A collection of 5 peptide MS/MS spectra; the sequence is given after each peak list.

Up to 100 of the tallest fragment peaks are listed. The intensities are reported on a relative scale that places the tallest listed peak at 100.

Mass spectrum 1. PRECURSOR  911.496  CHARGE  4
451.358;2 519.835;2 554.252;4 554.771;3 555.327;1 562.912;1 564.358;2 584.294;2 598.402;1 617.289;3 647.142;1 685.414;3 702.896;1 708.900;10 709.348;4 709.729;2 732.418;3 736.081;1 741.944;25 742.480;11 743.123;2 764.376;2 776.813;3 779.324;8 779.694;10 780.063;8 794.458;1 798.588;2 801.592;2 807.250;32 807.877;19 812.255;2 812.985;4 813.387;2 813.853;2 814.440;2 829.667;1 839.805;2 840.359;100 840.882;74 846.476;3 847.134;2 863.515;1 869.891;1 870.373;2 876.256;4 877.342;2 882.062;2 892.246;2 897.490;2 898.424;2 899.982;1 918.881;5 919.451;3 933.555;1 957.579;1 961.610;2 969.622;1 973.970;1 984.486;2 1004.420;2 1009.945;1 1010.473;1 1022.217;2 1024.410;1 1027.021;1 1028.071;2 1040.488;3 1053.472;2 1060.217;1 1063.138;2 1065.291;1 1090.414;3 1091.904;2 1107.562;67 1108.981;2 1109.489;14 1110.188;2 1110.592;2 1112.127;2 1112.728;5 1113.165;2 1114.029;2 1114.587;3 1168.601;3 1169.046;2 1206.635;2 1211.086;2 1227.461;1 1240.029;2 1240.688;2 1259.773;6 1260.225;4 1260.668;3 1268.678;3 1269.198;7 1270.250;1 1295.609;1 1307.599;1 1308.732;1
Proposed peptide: (tmtpro)-SLAEDFAEQPIK(tmtpro)DAVITVPVFFNQAER [90%]
Explained peaks:
mz,ion
554.252,y9^2
617.289,y5
764.376,y6
1010.473,y8
1027.021,b13^2
1107.562,y9
1112.127,b15^2
1168.601,b16^2
1206.635,y10
1260.225,b18-17^2
1268.678,b18^2
1269.198,b18^2 M+1
1295.609,b9
1307.599,y11
1308.732,b19-17^2

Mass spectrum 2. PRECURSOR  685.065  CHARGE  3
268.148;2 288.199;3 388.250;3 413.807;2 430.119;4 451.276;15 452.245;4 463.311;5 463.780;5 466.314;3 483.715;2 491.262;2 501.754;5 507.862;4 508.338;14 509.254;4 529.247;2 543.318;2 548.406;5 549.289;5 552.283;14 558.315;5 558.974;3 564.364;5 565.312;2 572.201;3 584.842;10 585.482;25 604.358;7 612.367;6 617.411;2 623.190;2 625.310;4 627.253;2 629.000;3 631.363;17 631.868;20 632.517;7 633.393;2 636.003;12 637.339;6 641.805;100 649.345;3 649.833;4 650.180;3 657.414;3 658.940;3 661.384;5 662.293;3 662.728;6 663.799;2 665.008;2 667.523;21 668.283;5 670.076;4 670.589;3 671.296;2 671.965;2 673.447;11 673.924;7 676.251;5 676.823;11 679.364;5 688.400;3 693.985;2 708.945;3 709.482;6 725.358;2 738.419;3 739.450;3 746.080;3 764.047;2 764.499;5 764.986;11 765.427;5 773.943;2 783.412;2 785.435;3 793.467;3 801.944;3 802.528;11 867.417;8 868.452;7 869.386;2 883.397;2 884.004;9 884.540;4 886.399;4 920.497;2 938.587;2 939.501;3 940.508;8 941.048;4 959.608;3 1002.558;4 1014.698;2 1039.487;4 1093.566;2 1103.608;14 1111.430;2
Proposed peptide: (tmtpro)-LLVITVATAETEGYLR [90%]
Explained peaks:
mz,ion
288.199,y2
451.276,y3
491.262,y4-17
637.339,y5
867.417,y7
1014.698,b7
1039.487,y9

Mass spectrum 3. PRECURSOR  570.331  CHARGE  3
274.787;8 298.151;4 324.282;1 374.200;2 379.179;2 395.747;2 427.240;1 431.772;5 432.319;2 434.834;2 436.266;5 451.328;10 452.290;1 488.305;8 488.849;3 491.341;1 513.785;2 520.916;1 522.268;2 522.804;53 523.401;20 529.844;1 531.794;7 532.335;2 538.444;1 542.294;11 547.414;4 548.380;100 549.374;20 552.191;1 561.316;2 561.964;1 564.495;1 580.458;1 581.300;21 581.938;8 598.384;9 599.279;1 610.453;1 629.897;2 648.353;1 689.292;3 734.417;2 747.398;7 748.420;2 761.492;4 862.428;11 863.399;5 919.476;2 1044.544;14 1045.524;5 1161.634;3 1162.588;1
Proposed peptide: (tmtpro)-MPDVDISVPK(tmtpro) [99%]
Explained peaks:
mz,ion
436.266,b1
451.328,y1
522.804,y7-17^2
548.380,y2
549.374,y2 M+1
648.353,b3
747.398,b4
862.428,b5
1044.544,b7-18
1161.634,b8

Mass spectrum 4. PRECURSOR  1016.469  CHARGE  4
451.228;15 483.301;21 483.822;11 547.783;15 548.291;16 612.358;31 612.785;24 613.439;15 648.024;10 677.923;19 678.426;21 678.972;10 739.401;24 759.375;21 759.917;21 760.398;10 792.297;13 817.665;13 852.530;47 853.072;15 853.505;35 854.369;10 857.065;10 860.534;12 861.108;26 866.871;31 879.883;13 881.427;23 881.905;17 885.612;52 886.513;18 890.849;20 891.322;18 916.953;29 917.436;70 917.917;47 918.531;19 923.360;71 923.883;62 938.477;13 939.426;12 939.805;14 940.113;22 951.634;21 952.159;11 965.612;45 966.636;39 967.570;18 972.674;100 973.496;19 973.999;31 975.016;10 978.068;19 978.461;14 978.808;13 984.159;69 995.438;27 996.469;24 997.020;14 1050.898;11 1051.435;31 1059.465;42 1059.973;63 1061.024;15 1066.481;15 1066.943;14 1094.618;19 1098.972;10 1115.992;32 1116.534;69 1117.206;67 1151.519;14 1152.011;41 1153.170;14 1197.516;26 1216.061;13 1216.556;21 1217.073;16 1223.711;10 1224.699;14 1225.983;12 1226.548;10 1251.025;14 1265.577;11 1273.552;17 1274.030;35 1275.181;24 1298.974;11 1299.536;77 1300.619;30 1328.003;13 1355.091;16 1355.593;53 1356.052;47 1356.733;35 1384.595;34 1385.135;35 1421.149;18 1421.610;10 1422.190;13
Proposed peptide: (tmtpro)-AEAYLIEEMYDEAIQDYETAQEHNENDQQIR [90%]
Explained peaks:
mz,ion
739.401,b4
995.438,y16^2
1059.465,y17^2
1059.973,y17^2 M+1
1094.618,b7
1115.992,y18^2
1151.519,y19^2
1216.061,y20^2
1216.556,y20^2 M+1
1217.073,y20^2 M+2
1265.577,y10-17
1273.552,y21^2
1355.091,y22^2

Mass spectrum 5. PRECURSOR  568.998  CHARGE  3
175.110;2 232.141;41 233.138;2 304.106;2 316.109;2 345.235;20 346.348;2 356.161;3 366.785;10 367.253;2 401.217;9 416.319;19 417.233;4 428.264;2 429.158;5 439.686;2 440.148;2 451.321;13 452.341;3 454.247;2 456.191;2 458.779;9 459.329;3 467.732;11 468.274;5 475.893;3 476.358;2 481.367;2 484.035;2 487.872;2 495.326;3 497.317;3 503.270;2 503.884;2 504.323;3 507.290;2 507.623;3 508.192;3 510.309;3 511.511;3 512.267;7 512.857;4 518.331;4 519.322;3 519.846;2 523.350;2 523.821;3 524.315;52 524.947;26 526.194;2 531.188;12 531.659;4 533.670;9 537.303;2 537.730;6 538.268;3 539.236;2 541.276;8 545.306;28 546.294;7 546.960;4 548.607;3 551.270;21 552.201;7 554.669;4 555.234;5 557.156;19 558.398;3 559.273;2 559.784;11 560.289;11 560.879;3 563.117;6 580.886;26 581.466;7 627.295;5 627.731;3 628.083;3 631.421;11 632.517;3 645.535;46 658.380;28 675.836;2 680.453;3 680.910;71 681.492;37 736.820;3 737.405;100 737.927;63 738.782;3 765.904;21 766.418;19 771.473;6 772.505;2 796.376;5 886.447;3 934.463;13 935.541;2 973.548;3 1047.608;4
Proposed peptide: (tmtpro)-AAAITSDILEALGR [90%]
Explained peaks:
mz,ion
232.141,y2
345.235,y3
518.331,b3
545.306,y5
631.421,b4
658.380,y6
771.473,y7
973.548,y9
1047.608,b8

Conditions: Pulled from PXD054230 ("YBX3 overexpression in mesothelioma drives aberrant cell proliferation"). This sample is of Homo sapiens origin. Sample details: material: cultured cells; mixed conditions: mesothelioma patient-derived cell lines 7T, 8T, 13T and healthy primary control cells. The protease used was trypsin. Fragment spectra were generated by CID and measured on Orbitrap Fusion Lumos.